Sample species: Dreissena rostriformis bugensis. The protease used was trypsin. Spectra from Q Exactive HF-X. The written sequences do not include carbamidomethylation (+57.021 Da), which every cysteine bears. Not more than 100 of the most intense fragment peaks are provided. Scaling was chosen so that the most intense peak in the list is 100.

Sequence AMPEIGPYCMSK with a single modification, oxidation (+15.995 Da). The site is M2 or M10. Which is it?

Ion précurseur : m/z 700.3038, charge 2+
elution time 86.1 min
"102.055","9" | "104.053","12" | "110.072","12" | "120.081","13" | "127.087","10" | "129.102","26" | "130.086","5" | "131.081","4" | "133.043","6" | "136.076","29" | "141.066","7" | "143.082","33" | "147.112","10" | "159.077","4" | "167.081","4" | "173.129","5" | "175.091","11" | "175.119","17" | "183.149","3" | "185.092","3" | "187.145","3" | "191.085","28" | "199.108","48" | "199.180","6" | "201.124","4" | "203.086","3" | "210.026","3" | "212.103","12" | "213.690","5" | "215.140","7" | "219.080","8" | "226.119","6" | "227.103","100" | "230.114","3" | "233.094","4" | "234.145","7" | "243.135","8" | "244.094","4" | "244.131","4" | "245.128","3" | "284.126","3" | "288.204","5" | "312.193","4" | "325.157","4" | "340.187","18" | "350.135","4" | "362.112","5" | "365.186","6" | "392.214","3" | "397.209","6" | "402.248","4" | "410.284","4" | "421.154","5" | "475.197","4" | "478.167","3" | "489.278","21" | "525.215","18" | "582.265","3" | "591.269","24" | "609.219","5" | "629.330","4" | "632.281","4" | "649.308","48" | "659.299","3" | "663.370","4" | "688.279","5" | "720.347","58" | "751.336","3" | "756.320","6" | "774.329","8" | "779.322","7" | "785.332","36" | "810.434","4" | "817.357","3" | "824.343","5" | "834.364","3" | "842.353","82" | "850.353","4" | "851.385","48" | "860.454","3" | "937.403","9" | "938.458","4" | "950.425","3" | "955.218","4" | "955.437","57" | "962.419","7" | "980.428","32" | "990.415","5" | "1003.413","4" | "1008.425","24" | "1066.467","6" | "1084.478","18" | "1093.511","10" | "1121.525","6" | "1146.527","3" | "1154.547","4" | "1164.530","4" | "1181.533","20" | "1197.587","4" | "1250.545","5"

The ion evidence from y6 at 785.332, y7 at 842.353 and y8 at 955.437 matches a modified M2 and not a modification on M10. M2 bears the modification, and the peptide is AM[Oxidation]PEIGPYCMSK.

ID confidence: very high
Peak assignments:
y7	842.35
y8	955.44
y6	785.33
Imm-Y	136.08
a2	191.09
y1-18	129.10
y10^2	591.27
y10	1181.53
PEI internal	340.19
y4	525.22
y9	1084.48
Imm-M	104.05
y1	147.11
Imm-E	102.06
b2	219.08
y2	234.15
PEIG internal	397.21
Imm-C(cam)	133.04
y9-18	1066.47
y3	365.19
y7-18	824.34
PYC internal	421.15
y5	688.28
y1-17	130.09
y10-18^2	582.27